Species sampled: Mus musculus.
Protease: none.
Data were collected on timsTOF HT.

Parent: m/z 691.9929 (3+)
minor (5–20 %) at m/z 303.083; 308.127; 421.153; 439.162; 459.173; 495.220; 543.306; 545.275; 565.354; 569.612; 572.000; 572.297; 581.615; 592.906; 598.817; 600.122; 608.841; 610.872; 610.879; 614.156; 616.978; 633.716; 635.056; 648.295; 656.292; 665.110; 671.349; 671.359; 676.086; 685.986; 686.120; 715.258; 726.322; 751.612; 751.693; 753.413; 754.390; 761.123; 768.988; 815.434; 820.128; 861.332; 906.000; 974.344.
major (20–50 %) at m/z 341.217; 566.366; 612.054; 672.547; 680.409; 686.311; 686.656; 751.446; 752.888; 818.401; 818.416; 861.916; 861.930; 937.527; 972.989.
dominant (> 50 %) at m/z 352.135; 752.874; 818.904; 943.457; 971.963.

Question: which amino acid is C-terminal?
Proline, P.

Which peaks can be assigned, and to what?
internal GYS at 308.127, y3 at 341.217, b3 at 352.135, b4-H2O at 421.153, b4 at 439.162, y5 at 566.366, y10-NH3++ at 598.817, y11++ at 671.349, y6 at 680.409, precursor-H2O+++ at 685.986, precursor-NH3+++ at 686.311, b6-H2O at 715.258, y7 at 751.446, y12++ at 752.888, y13++ at 818.401, y13++ iso1 at 818.904, b7 at 861.332, y14++ at 861.916, y8 at 937.527, y15++ at 943.457, y16++ at 971.963

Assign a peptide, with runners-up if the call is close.
1) MGYSMYQEFWANPKPKP (prob. 0.99)

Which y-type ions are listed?
y3, y5, y6, y7, y8, y11, y12, y13, y14, y15 and y16.

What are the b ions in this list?
b3, b4 and b7.

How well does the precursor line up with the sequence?
By calculation the m/z is 691.9902, which means an error of +3.9 ppm.